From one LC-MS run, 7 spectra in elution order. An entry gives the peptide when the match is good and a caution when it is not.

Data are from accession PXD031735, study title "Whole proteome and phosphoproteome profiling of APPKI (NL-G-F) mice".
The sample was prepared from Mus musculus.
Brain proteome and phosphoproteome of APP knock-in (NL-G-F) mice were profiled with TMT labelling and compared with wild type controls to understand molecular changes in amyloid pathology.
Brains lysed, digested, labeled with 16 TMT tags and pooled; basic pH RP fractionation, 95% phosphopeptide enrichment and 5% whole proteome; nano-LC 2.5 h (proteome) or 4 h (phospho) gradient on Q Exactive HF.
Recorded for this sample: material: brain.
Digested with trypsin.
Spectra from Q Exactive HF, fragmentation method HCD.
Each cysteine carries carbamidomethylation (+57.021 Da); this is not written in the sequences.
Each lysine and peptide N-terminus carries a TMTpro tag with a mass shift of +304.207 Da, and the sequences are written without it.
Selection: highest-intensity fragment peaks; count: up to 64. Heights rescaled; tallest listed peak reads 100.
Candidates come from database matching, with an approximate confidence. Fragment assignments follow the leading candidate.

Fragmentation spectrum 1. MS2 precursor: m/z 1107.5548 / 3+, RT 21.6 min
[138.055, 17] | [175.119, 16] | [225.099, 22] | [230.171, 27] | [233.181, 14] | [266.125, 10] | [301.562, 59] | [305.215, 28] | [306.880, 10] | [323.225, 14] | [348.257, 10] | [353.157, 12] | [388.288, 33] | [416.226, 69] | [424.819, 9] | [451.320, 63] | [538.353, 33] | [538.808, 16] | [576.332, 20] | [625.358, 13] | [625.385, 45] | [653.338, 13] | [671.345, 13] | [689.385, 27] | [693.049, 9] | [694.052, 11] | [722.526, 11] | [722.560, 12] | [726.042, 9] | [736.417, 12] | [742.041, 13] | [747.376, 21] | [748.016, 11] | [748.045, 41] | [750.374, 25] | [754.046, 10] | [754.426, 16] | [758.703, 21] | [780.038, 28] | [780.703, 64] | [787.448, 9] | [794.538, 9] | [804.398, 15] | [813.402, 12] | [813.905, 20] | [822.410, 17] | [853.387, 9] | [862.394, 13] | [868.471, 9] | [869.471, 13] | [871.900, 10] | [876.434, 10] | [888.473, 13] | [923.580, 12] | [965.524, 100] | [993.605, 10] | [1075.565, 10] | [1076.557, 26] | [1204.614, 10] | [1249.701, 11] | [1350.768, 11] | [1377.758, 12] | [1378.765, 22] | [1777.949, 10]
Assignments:
cleaved tag 305.22
internal SHQ 353.16
y1 451.32
y2 538.35
b6-H3PO4++ 625.36
y3 625.39
y9-NH3++ 671.35
b7-H3PO4++ 689.39
y4-H2O 736.42
y4 754.43
b9-H3PO4++ 787.45
b2 794.54
y5 868.47
y5 isotope 869.47
b11-H3PO4++ 888.47
b3 923.58
y6 965.52
y7-H2O 1075.57
y7-NH3 1076.56
y8-NH3 1204.61
b6-H3PO4 1249.70
b7-H3PO4 1377.76
b7-H3PO4 isotope 1378.77
Leading candidate: GKES[Phospho]QEQPVSDSHQQPNESSK isolated at M+2 - 0.98
Protein match: SPARC-like protein 1 (Sparcl1, P70663); Organism: Mus musculus

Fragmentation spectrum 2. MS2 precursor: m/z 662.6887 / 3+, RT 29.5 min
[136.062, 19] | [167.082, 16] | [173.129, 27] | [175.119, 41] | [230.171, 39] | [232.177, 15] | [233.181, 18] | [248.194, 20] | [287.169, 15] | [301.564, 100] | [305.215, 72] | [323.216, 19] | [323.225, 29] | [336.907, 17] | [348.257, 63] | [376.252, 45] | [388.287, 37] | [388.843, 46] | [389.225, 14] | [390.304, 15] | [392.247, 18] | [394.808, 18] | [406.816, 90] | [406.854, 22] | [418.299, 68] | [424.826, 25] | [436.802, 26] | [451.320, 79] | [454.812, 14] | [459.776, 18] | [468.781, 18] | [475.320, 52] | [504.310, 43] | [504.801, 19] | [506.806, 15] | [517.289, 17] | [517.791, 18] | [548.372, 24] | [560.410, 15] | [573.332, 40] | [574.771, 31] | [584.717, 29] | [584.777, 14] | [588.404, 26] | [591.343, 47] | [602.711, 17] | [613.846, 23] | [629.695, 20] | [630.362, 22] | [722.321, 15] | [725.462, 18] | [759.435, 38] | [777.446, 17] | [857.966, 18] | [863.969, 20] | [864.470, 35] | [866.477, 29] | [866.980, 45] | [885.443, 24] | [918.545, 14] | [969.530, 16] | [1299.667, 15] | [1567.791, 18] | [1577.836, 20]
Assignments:
cleaved tag 305.22
a1 390.30
b1 418.30
y1 451.32
y5-H3PO4++ 459.78
b2 475.32
y6-H3PO4++ 517.29
y6-H3PO4++ isotope 517.79
a3 560.41
b3 588.40
p-H3PO4+++ 629.70
b4 725.46
y5-H3PO4 918.55
b6 969.53
y8-H3PO4 1299.67
Leading candidate: LGIHEDS[Phospho]QNRK isolated at M+1 - 0.99
Protein match: Heat shock protein HSP 90-alpha (Hsp90aa1, P07901); Organism: Mus musculus

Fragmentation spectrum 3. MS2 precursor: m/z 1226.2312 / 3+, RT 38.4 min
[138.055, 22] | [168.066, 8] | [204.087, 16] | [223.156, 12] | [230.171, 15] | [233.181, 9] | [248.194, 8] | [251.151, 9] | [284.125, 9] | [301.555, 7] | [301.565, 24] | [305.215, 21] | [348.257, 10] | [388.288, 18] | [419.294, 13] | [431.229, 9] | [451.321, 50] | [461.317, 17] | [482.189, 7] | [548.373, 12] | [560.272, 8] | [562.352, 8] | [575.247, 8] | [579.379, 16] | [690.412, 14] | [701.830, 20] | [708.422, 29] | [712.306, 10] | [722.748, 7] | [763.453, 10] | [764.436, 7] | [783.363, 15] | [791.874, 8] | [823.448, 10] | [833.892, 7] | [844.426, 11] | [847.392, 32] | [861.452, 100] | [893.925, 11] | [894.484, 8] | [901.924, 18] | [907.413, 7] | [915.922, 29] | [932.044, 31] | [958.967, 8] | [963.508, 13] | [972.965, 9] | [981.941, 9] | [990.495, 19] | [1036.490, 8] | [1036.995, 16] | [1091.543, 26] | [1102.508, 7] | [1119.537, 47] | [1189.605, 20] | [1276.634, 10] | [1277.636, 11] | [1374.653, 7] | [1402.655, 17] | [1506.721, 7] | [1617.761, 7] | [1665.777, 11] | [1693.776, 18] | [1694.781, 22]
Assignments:
internal HI-CO 223.16
internal HI 251.15
internal EPG 284.13
cleaved tag 305.22
b7++ 431.23
y1 451.32
b1 461.32
b9++ 560.27
y2-NH3 562.35
internal PGEYQ 575.25
y2 579.38
y3-H2O 690.41
b12++ 701.83
y3 708.42
internal PGEYQH 712.31
b13++ 783.36
y4 823.45
b7-NH3 844.43
b14++ 847.39
b7 861.45
y5 894.48
b15-NH3++ 907.41
b15++ 915.92
y6-H3PO4 963.51
b8 990.50
b17++ 1036.49
b17++ isotope 1037.00
a9 1091.54
b9-NH3 1102.51
b9 1119.54
y8-H3PO4 1189.61
y9-H3PO4 1276.63
y9-H3PO4 isotope 1277.64
a12 1374.65
b12 1402.66
y11-H3PO4 1506.72
a14 1665.78
b14 1693.78
b14 isotope 1694.78
Leading candidate: RGGGGGDEEPGEYQHIQTESPES[Phospho]ADEQK isolated at M+1 - 0.98
Protein match: A-kinase anchor protein 12 (Akap12, Q9WTQ5); Organism: Mus musculus

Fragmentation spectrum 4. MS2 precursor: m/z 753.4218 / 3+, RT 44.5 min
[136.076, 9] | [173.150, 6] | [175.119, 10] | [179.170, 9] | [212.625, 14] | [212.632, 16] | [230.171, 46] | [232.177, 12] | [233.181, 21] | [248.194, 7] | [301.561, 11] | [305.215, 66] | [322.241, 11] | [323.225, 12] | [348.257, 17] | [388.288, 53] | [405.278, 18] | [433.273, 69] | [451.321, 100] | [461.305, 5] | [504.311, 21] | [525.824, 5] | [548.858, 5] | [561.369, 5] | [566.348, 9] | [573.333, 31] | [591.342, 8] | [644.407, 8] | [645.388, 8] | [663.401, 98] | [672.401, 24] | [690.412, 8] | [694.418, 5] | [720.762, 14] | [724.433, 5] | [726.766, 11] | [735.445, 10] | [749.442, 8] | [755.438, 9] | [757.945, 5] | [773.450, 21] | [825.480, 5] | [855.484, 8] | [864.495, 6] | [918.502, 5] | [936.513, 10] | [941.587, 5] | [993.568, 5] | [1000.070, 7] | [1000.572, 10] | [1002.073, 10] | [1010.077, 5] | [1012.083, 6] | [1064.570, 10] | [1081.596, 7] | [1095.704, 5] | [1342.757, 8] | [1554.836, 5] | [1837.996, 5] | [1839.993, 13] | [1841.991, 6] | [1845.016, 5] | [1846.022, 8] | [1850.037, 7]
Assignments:
imm Y 136.08
cleaved tag 305.22
a1 405.28
b1 433.27
y1 451.32
b2 504.31
internal QK 561.37
y2 566.35
b3-H2O 573.33
b3 591.34
y3-H2O 645.39
y3 663.40
b4-H2O 672.40
b4 690.41
internal YQK 724.43
b5-H3PO4 773.45
b6-H3PO4 936.51
b7-H3PO4 1064.57
y4 1095.70
Leading candidate: QASVT[Phospho]YQKPDK isolated at M+1 - 0.98
Protein match: Syndecan-3 (Sdc3, Q64519); Organism: Mus musculus

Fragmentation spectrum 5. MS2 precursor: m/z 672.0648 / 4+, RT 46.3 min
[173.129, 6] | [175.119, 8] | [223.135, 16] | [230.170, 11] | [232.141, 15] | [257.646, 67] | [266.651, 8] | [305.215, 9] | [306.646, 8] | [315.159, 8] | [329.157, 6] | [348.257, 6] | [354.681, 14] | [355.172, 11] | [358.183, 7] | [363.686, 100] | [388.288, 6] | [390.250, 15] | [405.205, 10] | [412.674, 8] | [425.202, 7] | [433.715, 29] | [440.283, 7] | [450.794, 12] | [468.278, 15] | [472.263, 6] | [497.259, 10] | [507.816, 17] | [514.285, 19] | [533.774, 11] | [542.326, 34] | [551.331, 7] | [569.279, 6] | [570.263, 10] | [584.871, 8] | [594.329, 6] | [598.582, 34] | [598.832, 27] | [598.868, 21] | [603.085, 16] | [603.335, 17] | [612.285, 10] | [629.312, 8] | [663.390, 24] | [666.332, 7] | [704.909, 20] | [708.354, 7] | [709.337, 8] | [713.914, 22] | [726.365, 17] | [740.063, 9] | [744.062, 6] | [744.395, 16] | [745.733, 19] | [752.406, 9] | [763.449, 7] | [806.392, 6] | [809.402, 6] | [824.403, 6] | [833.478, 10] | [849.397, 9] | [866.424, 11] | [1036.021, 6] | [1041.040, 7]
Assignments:
y1 175.12
y4++ 223.14
y2 232.14
y5-H3PO4++ 257.65
cleaved tag 305.22
y6-H3PO4++ 315.16
y7-H3PO4++ 363.69
y7++ 412.67
a1 440.28
b2++ 450.79
b1 468.28
b3++ 507.82
y5-H3PO4 514.29
b4-H3PO4++ 542.33
b5-H3PO4++ 598.87
y6-H3PO4 629.31
b6-H3PO4++ 663.39
b7-H3PO4++ 713.91
y7-H3PO4 726.37
b8-H3PO4++ 763.45
Leading candidate: YKNS[Phospho]LETVGT[Phospho]PDS[Phospho]GRGR - 0.85 / YKNSLET[Phospho]VGT[Phospho]PDS[Phospho]GRGR - 0.05
These differ only in where the modification sits.
Protein match: Synaptotagmin-7 (Syt7, Q9R0N7); Organism: Mus musculus

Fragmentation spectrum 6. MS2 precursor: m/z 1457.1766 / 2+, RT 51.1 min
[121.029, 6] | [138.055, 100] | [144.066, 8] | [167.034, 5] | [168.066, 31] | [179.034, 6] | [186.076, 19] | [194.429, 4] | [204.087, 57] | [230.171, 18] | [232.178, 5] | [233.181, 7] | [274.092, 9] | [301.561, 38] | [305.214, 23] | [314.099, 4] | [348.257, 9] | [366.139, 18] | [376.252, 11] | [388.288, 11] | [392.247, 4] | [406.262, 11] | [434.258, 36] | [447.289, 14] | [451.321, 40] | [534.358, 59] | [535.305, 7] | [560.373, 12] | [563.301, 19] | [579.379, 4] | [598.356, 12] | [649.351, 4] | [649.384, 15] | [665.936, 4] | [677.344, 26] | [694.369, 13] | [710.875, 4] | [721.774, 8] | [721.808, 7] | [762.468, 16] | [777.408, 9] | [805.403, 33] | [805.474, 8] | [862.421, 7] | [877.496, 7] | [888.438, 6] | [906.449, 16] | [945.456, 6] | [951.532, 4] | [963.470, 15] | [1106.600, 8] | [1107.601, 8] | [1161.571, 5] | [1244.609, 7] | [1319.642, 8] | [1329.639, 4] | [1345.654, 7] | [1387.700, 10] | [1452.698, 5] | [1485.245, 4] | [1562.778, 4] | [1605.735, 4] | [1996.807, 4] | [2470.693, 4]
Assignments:
cleaved tag 305.21
a1 406.26
b1 434.26
y1 451.32
y2-CH4SO 534.36
a2 535.31
b2 563.30
y2 598.36
a3 649.35
y3-CH4SO 649.38
b3 677.34
y4-CH4SO 762.47
a4 777.41
b4 805.40
y5-CH4SO 877.50
b5-H2O 888.44
b5 906.45
b6-H2O 945.46
b6 963.47
y7-CH4SO 1106.60
y7-CH4SO isotope 1107.60
b8 1161.57
b9-H2O 1244.61
b10-H3PO4 1345.65
y10-NH3 1452.70
Leading candidate: EENQTGPTTT[Phospho]PSDTQDLDM[Oxidation]K isolated at M+1 - 0.40 / EENQTGPTT[Phospho]TPSDTQDLDM[Oxidation]K isolated at M+1 - 0.30 / EENQTGPTTTPSDT[Phospho]QDLDM[Oxidation]K isolated at M+1 - 0.15 / EENQTGPTTTPS[Phospho]DTQDLDM[Oxidation]K isolated at M+1 - 0.15
These differ only in where the modification sits.
Protein match: Paralemmin-1 (Palm, Q9Z0P4); Organism: Mus musculus

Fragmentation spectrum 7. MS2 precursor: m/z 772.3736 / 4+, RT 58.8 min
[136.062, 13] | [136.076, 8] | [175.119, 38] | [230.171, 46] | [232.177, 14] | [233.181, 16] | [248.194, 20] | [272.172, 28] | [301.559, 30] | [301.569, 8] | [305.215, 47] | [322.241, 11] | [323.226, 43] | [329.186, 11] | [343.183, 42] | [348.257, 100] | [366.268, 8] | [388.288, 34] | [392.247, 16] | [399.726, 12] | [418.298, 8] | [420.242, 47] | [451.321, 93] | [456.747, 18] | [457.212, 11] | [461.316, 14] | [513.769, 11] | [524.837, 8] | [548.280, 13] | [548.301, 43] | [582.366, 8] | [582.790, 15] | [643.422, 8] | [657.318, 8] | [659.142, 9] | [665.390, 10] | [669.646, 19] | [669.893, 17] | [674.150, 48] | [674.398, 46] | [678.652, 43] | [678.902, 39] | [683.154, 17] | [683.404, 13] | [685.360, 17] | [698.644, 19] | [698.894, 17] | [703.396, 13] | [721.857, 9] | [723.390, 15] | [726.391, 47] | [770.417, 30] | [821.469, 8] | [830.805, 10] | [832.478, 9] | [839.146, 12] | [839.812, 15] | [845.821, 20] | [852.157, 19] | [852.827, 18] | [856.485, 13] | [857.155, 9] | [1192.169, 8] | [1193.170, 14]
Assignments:
cleaved tag 305.22
b3++ 343.18
a1 392.25
b4++ 399.73
b1 420.24
y1 451.32
b5++ 456.75
b6++ 513.77
b7-H3PO4++ 548.28
b2 548.30
b3 685.36
Leading candidate: DQHLNNS[Phospho]SFVPS[Phospho]TSLQRSGDK isolated at M+1 - 0.20 / DQHLNNS[Phospho]SFVPSTS[Phospho]LQRSGDK isolated at M+1 - 0.15 / DQHLNNS[Phospho]S[Phospho]FVPSTSLQRSGDK isolated at M+1 - 0.15 / DQHLNNS[Phospho]SFVPST[Phospho]SLQRSGDK isolated at M+1 - 0.10
These differ only in where the modification sits.